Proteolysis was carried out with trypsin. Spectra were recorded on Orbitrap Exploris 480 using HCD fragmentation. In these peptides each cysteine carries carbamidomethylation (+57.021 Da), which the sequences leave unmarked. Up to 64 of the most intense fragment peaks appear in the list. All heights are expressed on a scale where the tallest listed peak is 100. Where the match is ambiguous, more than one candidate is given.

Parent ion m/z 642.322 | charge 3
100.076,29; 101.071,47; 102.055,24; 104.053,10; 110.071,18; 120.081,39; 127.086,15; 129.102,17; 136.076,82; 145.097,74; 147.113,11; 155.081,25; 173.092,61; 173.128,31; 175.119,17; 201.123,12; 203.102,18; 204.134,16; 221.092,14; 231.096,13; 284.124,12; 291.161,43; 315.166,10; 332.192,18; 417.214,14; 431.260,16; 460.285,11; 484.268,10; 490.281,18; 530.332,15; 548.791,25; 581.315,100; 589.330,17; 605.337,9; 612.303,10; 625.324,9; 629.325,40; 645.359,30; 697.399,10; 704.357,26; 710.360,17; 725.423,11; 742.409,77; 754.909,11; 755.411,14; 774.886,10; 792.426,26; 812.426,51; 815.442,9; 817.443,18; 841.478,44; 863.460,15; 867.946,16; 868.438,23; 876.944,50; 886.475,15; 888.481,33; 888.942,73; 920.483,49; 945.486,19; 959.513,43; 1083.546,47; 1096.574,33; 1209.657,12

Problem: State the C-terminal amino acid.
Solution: R = arginine.

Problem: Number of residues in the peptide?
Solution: Number of residues: 18.

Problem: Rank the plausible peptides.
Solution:
1. ATEDDALLHAAIDEAITR, 0.99

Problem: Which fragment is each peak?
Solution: a2 (145.097) | b2 (173.092) | y15++ (812.426) | y16++ (876.944) | y9 (959.513) | y10 (1096.574) | y8 (888.481) | y6 (704.357) | b2-H2O (155.081) | y10++ (548.791) | Imm-E (102.055) | y16-NH3++ (868.438) | Imm-H (110.071) | y7 (817.443) | y5 (589.330) | y1 (175.119) | y16-H2O++ (867.946) | y14++ isotope (755.411) | y11 (1209.657) | b3-H2O (284.124) | y14++ (754.909) | y4 (460.285) | y13++ (697.399) | y11++ (605.337)
Likely co-fragmented peptide: KSVAENIVYGAFDVVQGK (3+, m/z 642.01): y1 (147.113) | y2 (204.134) | y3 (332.192) | y4 (431.260) | y5 (530.332) | b6 (629.325) | y6 (645.359) | b7 (742.409) | y7 (792.426) | b8 (841.478) | y8 (863.460) | y9 (920.483) | y10 (1083.546)